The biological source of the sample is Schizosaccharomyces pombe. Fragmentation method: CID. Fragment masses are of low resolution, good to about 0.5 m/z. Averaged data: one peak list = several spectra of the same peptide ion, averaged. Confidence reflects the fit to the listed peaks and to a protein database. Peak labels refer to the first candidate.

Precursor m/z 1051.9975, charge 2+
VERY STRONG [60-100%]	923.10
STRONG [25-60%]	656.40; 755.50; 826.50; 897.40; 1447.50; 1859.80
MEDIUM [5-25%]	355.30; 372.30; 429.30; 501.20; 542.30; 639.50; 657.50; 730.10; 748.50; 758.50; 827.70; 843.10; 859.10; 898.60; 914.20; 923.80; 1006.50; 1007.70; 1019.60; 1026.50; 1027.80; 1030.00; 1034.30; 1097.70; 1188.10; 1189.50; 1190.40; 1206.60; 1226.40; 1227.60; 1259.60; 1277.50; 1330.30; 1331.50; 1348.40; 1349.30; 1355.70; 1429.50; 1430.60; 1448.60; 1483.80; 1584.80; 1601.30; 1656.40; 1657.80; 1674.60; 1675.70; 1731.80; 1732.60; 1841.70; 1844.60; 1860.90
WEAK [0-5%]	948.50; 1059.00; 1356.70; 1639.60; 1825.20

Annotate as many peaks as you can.
y3 +QPK: 372.30
y4 +G: 429.30
y5 +I: 542.30
y6 +N: 656.40
y7 +V: 755.50
y8 +A: 826.50
y9 +A: 897.40
y10 +E: 1026.50
y11 +A: 1097.70
y12 +E: 1226.40
y13 +E: 1355.70
y14 +Q: 1483.80
y15 +T: 1584.80
y17(2+) +PY: 923.10
b6: 748.50
b8 +EE: 1006.50
b10 +AE: 1206.60
b11 +A: 1277.50
b12 +A: 1348.40
b13 +V: 1447.50
b15 +NI: 1674.60
b16 +G: 1731.80
b17 +Q: 1859.80
y3-NH3: 355.30
b4-H2O: 501.20
b6-H2O: 730.10
b10-NH3: 1189.50
b11-H2O: 1259.60
b13-H2O: 1429.50
b15-NH3: 1657.80
b17-H2O: 1841.70
y6+i: 657.50
y9+i: 898.60
b10-NH3+i: 1190.40
y12+i: 1227.60
b12+i: 1349.30
y13+i: 1356.70
b13+i: 1448.60
b15+i: 1675.70
b17+i: 1860.90

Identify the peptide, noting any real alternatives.
EEPYTQEEAEAAVNIGQPK
Probability: 0.99

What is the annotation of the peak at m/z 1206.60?
The annotation at m/z 1206.60 is b10, which stands for the first 10 residues (EEPYTQEEAE), charge 1+.